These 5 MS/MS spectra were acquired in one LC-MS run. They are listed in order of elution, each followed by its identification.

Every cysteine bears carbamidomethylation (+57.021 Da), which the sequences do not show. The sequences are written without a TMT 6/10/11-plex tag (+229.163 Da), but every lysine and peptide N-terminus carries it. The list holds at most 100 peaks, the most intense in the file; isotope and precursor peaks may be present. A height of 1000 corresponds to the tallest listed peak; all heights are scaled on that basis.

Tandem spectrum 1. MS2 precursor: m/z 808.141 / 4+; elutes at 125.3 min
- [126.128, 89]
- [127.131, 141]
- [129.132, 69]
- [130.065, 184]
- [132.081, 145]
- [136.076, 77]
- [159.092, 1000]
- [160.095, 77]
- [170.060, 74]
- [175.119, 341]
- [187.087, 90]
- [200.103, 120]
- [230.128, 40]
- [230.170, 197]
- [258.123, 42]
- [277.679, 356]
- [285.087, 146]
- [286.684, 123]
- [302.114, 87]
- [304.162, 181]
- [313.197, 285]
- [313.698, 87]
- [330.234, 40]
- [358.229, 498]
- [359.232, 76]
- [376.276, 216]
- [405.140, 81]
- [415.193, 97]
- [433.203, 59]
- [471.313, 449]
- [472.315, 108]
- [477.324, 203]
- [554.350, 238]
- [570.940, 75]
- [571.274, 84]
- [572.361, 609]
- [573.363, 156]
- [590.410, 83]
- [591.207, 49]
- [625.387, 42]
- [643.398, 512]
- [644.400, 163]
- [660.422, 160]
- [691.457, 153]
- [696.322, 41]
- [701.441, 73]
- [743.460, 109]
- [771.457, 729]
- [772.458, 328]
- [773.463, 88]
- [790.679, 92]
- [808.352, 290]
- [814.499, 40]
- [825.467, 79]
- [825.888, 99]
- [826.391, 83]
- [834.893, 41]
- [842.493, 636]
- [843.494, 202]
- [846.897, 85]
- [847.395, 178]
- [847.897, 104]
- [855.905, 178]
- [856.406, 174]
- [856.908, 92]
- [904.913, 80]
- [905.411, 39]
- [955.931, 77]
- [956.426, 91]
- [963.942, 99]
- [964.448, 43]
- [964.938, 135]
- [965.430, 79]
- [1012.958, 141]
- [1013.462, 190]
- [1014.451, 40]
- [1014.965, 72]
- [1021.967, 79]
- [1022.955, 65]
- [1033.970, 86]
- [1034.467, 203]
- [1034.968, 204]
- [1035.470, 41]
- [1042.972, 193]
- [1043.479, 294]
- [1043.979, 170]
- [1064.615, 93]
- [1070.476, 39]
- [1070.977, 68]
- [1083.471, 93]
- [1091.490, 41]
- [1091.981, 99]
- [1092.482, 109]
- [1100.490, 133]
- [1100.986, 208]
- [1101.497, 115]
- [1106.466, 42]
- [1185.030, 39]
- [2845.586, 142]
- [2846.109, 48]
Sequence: QITAQAWDGTTDYQVEETSREREER selected as M+2
Chance of being right: 0.99
Calculated mass: 3226.5330 Da; Matched intensity: 70%; Organism: Homo sapiens; Measured neutral mass: 3228.535 Da (M+2 peak)
Annotated peaks: 175.119 [y1 +R] | 304.162 [y2 +E] | 433.203 [y3 +E] | 855.905 [y13++] | 570.940 [y13+++] | 963.942 [y15++ +TD] | 1042.972 [y17++ +GT] | 1100.490 [y18++ +D] | 358.229 [b1 +Q] | 471.313 [b2 +I] | 572.361 [b3 +T] | 643.398 [b4 +A] | 771.457 [b5 +Q] | 842.493 [b6 +A] | 415.193 [y3-H2O] | 846.897 [y13-H2O++] | 847.395 [y13-NH3++] | 904.913 [y14-NH3++] | 1033.970 [y17-H2O++] | 1034.467 [y17-NH3++] | 1091.490 [y18-H2O++] | 1091.981 [y18-NH3++] | 554.350 [b3-H2O] | 625.387 [b4-H2O] | 825.467 [b6-NH3] | 330.234 [a1] | 743.460 [a5] | 814.499 [a6] | 200.103 [int AQ] | 230.128 [int AW-CO] | 258.123 [int AW] | 302.114 [int WD] | 136.076 [imm Y] | 159.092 [imm W] | 230.170 [cleaved tag] | 126.128 [tag reporter] | 127.131 [tag reporter] | 129.132 [tag reporter] | 160.095 [imm W isotope] | 359.232 [b1 isotope] | 472.315 [b2 isotope] | 571.274 [y13+++ isotope] | 573.363 [b3 isotope] | 644.400 [b4 isotope] | 772.458 [b5 isotope] | 773.463 [b5 2nd isotope] | 843.494 [b6 isotope] | 847.897 [y13-NH3++ isotope] | 856.406 [y13++ isotope] | 856.908 [y13++ 2nd isotope] | 905.411 [y14-NH3++ isotope] | 964.448 [y15++ isotope] | 1034.968 [y17-NH3++ isotope] | 1035.470 [y17-NH3++ 2nd isotope] | 1043.479 [y17++ isotope] | 1043.979 [y17++ 2nd isotope] | 1092.482 [y18-NH3++ isotope] | 1100.986 [y18++ isotope] | 1101.497 [y18++ 2nd isotope]

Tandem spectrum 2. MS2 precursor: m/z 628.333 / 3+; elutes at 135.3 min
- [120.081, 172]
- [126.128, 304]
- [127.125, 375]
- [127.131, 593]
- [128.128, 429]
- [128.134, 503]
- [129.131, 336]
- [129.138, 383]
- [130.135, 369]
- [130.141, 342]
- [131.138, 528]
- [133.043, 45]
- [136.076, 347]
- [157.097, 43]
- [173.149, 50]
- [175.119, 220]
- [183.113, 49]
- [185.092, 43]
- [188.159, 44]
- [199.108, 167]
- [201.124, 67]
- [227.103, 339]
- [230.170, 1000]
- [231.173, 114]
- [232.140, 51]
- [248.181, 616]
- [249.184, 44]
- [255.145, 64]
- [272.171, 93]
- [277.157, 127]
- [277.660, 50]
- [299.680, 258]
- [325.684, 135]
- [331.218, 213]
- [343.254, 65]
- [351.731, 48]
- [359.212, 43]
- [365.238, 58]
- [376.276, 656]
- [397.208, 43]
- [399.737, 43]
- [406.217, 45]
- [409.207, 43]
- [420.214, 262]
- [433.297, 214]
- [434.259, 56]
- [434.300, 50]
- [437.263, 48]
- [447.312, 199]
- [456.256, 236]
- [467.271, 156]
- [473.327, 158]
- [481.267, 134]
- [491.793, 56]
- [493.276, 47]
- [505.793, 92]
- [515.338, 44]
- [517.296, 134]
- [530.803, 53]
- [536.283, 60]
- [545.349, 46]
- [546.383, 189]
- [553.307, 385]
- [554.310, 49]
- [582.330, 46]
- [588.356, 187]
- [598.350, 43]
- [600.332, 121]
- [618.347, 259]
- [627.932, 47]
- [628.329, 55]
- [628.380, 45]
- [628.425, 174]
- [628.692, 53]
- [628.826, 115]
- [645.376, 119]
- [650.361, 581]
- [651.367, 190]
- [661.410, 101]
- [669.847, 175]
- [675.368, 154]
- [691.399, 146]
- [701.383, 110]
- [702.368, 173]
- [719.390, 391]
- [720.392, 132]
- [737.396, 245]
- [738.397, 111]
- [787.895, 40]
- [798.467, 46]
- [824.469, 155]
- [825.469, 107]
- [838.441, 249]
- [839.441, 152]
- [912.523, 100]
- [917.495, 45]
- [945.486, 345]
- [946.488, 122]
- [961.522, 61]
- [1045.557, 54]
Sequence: TWTTPEVTSPPPSPR selected as M+1
Chance of being right: 0.99
Calculated mass: 1880.9835 Da; Matched intensity: 59%; Organism: Homo sapiens; Measured neutral mass: 1881.977 Da (M+1 peak)
Annotated peaks: 175.119 [y1 +R] | 272.171 [y2 +P] | 456.256 [y4 +PS] | 553.307 [y5 +P] | 277.157 [y5++] | 650.361 [y6 +P] | 325.684 [y6++] | 737.396 [y7 +S] | 838.441 [y8 +T] | 331.218 [b1 +T] | 517.296 [b2 +W] | 618.347 [b3 +T] | 719.390 [b4 +T] | 945.486 [b6 +PE] | 255.145 [y2-NH3] | 536.283 [y5-NH3] | 600.332 [b3-H2O] | 701.383 [b4-H2O] | 691.399 [a4] | 917.495 [a6] | 230.170 [cleaved tag] | 126.128 [tag reporter] | 127.125 [tag reporter] | 127.131 [tag reporter] | 128.128 [tag reporter] | 128.134 [tag reporter] | 129.131 [tag reporter] | 129.138 [tag reporter] | 130.135 [tag reporter] | 130.141 [tag reporter] | 131.138 [tag reporter] | 231.173 [cleaved tag isotope] | 277.660 [y5++ isotope] | 554.310 [y5 isotope] | 651.367 [y6 isotope] | 720.392 [b4 isotope] | 738.397 [y7 isotope] | 839.441 [y8 isotope] | 946.488 [b6 isotope]

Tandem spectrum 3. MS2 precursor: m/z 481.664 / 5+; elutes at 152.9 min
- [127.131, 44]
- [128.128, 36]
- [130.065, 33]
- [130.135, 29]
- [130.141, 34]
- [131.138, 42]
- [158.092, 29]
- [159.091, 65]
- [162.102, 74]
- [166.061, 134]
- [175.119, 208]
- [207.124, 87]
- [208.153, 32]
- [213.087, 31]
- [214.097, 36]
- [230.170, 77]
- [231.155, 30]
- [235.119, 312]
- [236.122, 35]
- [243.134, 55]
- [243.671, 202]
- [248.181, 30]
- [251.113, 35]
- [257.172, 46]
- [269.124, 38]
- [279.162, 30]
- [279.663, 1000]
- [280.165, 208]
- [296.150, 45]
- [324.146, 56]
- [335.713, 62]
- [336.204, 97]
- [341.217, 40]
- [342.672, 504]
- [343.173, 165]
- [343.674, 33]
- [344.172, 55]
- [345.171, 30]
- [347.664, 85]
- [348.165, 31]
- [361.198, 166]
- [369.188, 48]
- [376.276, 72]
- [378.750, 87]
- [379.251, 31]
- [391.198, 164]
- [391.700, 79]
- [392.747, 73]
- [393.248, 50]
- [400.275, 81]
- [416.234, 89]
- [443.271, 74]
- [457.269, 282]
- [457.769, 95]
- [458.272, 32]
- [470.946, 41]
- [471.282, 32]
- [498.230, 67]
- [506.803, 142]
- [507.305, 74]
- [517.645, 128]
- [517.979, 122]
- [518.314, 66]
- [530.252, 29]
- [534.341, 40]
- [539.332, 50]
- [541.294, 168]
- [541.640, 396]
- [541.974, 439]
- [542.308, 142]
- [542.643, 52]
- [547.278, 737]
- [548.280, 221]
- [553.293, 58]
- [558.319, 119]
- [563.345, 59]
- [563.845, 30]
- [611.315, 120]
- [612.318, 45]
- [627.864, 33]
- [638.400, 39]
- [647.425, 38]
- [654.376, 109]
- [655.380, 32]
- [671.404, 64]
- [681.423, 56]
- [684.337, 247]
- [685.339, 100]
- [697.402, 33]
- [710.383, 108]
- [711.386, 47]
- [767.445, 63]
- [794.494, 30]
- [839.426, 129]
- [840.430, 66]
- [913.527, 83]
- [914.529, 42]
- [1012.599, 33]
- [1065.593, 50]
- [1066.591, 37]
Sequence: RGDIIEVLERPDPHWWR selected as M+1
Chance of being right: 0.99
Calculated mass: 2402.2810 Da; Matched intensity: 74%; Organism: Homo sapiens; Measured neutral mass: 2403.284 Da (M+1 peak)
Annotated peaks: 175.119 [y1 +R] | 361.198 [y2 +W] | 547.278 [y3 +W] | 684.337 [y4 +H] | 342.672 [y4++] | 391.198 [y5++ +P] | 558.319 [b3 +RGD] | 279.663 [b3++] | 671.404 [b4 +I] | 336.204 [b4++] | 392.747 [b5++ +I] | 913.527 [b6 +E] | 457.269 [b6++] | 1012.599 [b7 +V] | 506.803 [b7++] | 563.345 [b8++ +L] | 627.864 [b9++ +E] | 470.946 [b10+++ +R] | 541.640 [b12+++ +PD] | 158.092 [y1-NH3] | 344.172 [y2-NH3] | 530.252 [y3-NH3] | 541.294 [b3-NH3] | 654.376 [b4-NH3] | 697.402 [b10-NH3++] | 207.124 [int PH-CO] | 213.087 [int PD] | 235.119 [int PH] | 243.134 [int IE] | 296.150 [int HW-CO] | 324.146 [int HW] | 369.188 [int RPD] | 498.230 [int ERPD] | 159.091 [imm W] | 230.170 [cleaved tag] | 127.131 [tag reporter] | 128.128 [tag reporter] | 130.135 [tag reporter] | 130.141 [tag reporter] | 131.138 [tag reporter] | 236.122 [int PH isotope] | 280.165 [b3++ isotope] | 343.173 [y4++ isotope] | 343.674 [y4++ 2nd isotope] | 391.700 [y5++ isotope] | 393.248 [b5++ isotope] | 457.769 [b6++ isotope] | 458.272 [b6++ 2nd isotope] | 471.282 [b10+++ isotope] | 507.305 [b7++ isotope] | 541.974 [b12+++ isotope] | 542.308 [b12+++ 2nd isotope] | 542.643 [b12+++ 3rd isotope] | 548.280 [y3 isotope] | 563.845 [b8++ isotope] | 655.380 [b4-NH3 isotope] | 685.339 [y4 isotope] | 914.529 [b6 isotope]

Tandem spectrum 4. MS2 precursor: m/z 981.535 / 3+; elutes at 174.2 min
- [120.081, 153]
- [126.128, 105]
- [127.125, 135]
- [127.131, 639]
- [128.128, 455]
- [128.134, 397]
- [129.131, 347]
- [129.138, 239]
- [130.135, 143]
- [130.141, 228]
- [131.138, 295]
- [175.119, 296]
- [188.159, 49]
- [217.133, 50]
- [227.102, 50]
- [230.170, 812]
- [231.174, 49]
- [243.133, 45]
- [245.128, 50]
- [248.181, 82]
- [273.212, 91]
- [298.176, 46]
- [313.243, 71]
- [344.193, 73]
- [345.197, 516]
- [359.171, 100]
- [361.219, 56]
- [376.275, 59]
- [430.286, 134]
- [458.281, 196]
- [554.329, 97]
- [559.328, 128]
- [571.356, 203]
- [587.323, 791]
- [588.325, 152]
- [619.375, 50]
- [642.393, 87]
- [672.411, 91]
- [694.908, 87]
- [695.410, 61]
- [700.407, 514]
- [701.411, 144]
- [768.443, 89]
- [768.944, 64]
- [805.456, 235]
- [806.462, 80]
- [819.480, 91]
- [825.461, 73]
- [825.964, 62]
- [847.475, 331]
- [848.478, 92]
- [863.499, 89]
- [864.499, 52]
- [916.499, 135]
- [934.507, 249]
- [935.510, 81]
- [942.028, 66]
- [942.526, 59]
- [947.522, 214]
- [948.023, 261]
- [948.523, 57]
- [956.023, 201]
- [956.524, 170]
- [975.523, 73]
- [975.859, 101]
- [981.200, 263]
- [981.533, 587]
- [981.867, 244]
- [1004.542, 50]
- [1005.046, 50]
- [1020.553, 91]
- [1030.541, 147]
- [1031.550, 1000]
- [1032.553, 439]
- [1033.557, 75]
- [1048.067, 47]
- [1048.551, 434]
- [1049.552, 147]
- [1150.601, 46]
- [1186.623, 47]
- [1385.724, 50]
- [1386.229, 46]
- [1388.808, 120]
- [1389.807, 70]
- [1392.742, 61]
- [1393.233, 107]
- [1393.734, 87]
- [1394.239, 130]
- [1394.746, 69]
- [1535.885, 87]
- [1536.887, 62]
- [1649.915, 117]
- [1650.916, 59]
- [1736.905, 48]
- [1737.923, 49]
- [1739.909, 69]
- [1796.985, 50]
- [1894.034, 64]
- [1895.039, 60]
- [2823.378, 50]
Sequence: DLELFSNPFNFKPEYAPISVR selected as M+1
Chance of being right: 0.99
Calculated mass: 2940.5791 Da; Matched intensity: 92%; Organism: Homo sapiens; Measured neutral mass: 2941.583 Da (M+1 peak)
Annotated peaks: 175.119 [y1 +R] | 361.219 [y3 +SV] | 571.356 [y5 +PI] | 642.393 [y6 +A] | 805.456 [y7 +Y] | 1031.550 [y9 +PE] | 1388.808 [y10 +K] | 694.908 [y10++] | 1535.885 [y11 +F] | 768.443 [y11++] | 1649.915 [y12 +N] | 825.461 [y12++] | 1796.985 [y13 +F] | 1894.034 [y14 +P] | 947.522 [y14++] | 1048.067 [y16++ +SN] | 345.197 [b1 +D] | 458.281 [b2 +L] | 587.323 [b3 +E] | 700.407 [b4 +L] | 847.475 [b5 +F] | 934.507 [b6 +S] | 1048.551 [b7 +N] | 956.023 [b12++] | 1004.542 [b13++ +P] | 1150.601 [b15++ +EY] | 344.193 [y3-NH3] | 554.329 [y5-NH3] | 916.499 [b6-H2O] | 1030.541 [b7-H2O] | 430.286 [a2] | 559.328 [a3] | 672.411 [a4] | 819.480 [a5] | 1020.553 [a7] | 975.523 [precursor-NH3+++] | 981.200 [precursor+++] | 217.133 [int PF-CO] | 227.102 [int PE] | 243.133 [int LE] | 245.128 [int PF] | 298.176 [int PIS] | 359.171 [int NPF] | 619.375 [int NFK] | 863.499 [int PFNFK] | 120.081 [imm F] | 230.170 [cleaved tag] | 126.128 [tag reporter] | 127.125 [tag reporter] | 127.131 [tag reporter] | 128.128 [tag reporter] | 128.134 [tag reporter] | 129.131 [tag reporter] | 129.138 [tag reporter] | 130.135 [tag reporter] | 130.141 [tag reporter] | 131.138 [tag reporter] | 231.174 [cleaved tag isotope] | 588.325 [b3 isotope] | 695.410 [y10++ isotope] | 701.411 [b4 isotope] | 768.944 [y11++ isotope] | 806.462 [y7 isotope] | 825.964 [y12++ isotope] | 848.478 [b5 isotope] | 864.499 [int PFNFK isotope] | 935.510 [b6 isotope] | 948.023 [y14++ isotope] | 948.523 [y14++ 2nd isotope] | 956.524 [b12++ isotope] | 975.859 [precursor-NH3+++ isotope] | 981.533 [precursor+++ isotope] | 981.867 [precursor+++ 2nd isotope] | 1005.046 [b13++ isotope] | 1032.553 [y9 isotope] | 1033.557 [y9 2nd isotope] | 1049.552 [b7 isotope] | 1389.807 [y10 isotope] | 1536.887 [y11 isotope] | 1650.916 [y12 isotope] | 1895.039 [y14 isotope]

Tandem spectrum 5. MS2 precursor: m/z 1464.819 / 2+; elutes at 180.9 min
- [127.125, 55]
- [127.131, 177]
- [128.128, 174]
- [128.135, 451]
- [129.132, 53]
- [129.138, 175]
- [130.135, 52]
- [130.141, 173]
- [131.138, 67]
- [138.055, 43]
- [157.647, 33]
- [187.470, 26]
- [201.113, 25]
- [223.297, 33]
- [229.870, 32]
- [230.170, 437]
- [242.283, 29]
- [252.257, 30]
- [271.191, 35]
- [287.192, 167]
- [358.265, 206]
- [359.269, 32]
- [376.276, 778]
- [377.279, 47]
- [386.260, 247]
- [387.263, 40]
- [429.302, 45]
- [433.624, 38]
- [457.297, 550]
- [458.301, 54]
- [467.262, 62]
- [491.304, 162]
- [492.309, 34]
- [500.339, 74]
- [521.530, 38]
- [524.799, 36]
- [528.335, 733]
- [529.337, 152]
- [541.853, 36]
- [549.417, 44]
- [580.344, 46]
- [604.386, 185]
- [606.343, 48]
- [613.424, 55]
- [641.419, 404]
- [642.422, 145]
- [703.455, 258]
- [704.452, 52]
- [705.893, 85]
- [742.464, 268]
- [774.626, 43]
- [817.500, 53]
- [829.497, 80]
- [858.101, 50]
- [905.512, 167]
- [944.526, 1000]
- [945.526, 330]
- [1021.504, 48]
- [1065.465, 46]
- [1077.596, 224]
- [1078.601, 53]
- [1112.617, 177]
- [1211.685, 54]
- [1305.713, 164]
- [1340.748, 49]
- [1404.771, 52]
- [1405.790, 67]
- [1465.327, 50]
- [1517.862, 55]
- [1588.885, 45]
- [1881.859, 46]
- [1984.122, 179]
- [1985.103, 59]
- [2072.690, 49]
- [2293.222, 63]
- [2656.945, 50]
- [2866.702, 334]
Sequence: GVAALTSDPAVQAIVLDTASDVLDK selected as M+1
Chance of being right: 0.99
Calculated mass: 2926.6269 Da; Matched intensity: 85%; Organism: Homo sapiens; Measured neutral mass: 2927.623 Da (M+1 peak)
Annotated peaks: 376.276 [y1 +K] | 491.304 [y2 +D] | 604.386 [y3 +L] | 703.455 [y4 +V] | 905.512 [y6 +SD] | 1077.596 [y8 +TA] | 1305.713 [y10 +LD] | 1404.771 [y11 +V] | 1517.862 [y12 +I] | 1984.122 [y17] | 287.192 [b1 +G] | 386.260 [b2 +V] | 457.297 [b3 +A] | 528.335 [b4 +A] | 641.419 [b5 +L] | 742.464 [b6 +T] | 829.497 [b7 +S] | 944.526 [b8 +D] | 1112.617 [b10 +PA] | 1211.685 [b11 +V] | 358.265 [a2] | 429.302 [a3] | 500.339 [a4] | 613.424 [a5] | 467.262 [int PAVQA] | 580.344 [int PAVQAI] | 230.170 [cleaved tag] | 127.125 [tag reporter] | 127.131 [tag reporter] | 128.128 [tag reporter] | 128.135 [tag reporter] | 129.132 [tag reporter] | 129.138 [tag reporter] | 130.135 [tag reporter] | 130.141 [tag reporter] | 131.138 [tag reporter] | 359.269 [a2 isotope] | 377.279 [y1 isotope] | 387.263 [b2 isotope] | 458.301 [b3 isotope] | 492.309 [y2 isotope] | 529.337 [b4 isotope] | 642.422 [b5 isotope] | 704.452 [y4 isotope] | 945.526 [b8 isotope] | 1078.601 [y8 isotope]

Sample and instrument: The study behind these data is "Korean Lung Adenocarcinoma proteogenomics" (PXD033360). Organism: Homo sapiens. Sample conditions: material: lung tissue; clinical group: never-smoker lung adenocarcinoma without EGFR or ALK alteration; extract: tryptic peptides, high-pH reversed-phase fraction, global proteome; fraction: 18. Proteins were proteolysed with trypsin. How were the spectra acquired? On Q Exactive, using HCD.